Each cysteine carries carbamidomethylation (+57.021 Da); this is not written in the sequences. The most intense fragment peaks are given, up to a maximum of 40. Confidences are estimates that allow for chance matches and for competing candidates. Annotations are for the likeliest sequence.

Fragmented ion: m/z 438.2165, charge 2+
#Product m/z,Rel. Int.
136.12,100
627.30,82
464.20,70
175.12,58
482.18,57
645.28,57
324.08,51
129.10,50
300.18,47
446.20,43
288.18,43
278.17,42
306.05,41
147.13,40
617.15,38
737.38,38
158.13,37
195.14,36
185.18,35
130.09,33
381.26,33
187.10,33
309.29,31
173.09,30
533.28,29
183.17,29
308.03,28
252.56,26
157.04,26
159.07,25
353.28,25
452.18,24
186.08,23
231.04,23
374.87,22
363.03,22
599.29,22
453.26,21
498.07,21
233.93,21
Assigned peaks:
mz,ion
136.12,imm Y
627.30,b6-18
464.20,b5-18
482.18,b5
645.28,b6
324.08,b3
381.26,b4
187.10,b2
231.04,y2
Candidate sequences:
1) EGHGTYLV 99%
Formula: C39H58N10O13
Theoretical neutral mass: 874.4185 Da
Error: -0.0 ppm
Backbone bonds with an ion: 5 of 7
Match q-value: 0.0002
Species: Mycolicibacterium smegmatis
Observed mass: 874.418 Da

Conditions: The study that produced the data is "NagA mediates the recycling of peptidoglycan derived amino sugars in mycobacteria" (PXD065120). The sample derives from Mycolicibacterium smegmatis. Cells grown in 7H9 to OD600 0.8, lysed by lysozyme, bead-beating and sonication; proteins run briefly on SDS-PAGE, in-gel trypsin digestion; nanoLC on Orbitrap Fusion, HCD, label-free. Conditions of this sample: material: whole cells; medium: Middlebrook 7H9; time: mid-exponential phase (OD600 0.8); genotype: nagA deletion mutant. Cleaved with trypsin. Source instrument: Orbitrap Fusion. Fragments were measured at unit resolution, so match them within 0.5 m/z.